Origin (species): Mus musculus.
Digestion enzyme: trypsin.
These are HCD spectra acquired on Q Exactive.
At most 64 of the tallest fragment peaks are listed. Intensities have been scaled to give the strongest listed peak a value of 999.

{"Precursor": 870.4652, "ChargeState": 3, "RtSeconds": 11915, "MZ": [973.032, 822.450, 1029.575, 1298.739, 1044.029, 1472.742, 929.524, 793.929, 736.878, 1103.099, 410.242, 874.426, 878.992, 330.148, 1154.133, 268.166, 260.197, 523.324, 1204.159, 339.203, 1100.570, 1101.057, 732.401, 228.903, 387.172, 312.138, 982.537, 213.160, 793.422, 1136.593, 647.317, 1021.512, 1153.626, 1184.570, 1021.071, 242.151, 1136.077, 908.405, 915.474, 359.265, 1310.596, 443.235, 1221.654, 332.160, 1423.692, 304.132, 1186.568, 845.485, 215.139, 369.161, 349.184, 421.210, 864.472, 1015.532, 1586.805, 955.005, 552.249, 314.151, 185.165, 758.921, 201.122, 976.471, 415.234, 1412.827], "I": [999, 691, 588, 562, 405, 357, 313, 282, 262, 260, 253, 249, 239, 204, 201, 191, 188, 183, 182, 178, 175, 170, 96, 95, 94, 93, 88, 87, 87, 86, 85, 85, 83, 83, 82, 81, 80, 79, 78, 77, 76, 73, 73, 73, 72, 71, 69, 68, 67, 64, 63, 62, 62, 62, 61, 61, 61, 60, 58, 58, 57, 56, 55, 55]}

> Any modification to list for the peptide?
Yes, the peptide is modified: carbamidomethylation on C13.

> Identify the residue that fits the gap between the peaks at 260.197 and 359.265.
Delta = 99.068; match: valine (V) (residue mass 99.068).

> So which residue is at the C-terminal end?
Residue: lysine (K).

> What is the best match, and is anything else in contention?
AMTTFLSTLGAQC(cam)VIASRNIDVLK
Est. probability: 99%
Runners-up: -

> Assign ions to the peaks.
973.032 → y18++
822.450 → y15++
1029.575 → y19++
929.524 → y17++
793.929 → y14++
1103.099 → y20++
878.992 → y16++
1154.133 → y21++ isotope
260.197 → y2
1204.159 → y22++
387.172 → b4-H2O
213.160 → int(VI)
647.317 → b6-H2O
1153.626 → y21++
1021.071 → y19-NH3++
242.151 → int(LGA)
359.265 → y3
304.132 → b3
215.139 → int(TL)
864.472 → prec-H2O+++
552.249 → b5
185.165 → int(VI-CO)
201.122 → int(LS)

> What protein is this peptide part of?
2,4-dienoyl-CoA reductase [(3E)-enoyl-CoA-producing], mitochondrial (Decr1, Q9CQ62), residues 74 to 97.

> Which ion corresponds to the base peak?
The ion observed at m/z 973.032 is y18++. It represents the last 18 residues (STLGAQCVIASRNIDVLK), charge 2+.

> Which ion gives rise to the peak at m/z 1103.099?
m/z 1103.099: y20++, the last 20 residues (FLSTLGAQCVIASRNIDVLK), charge 2+.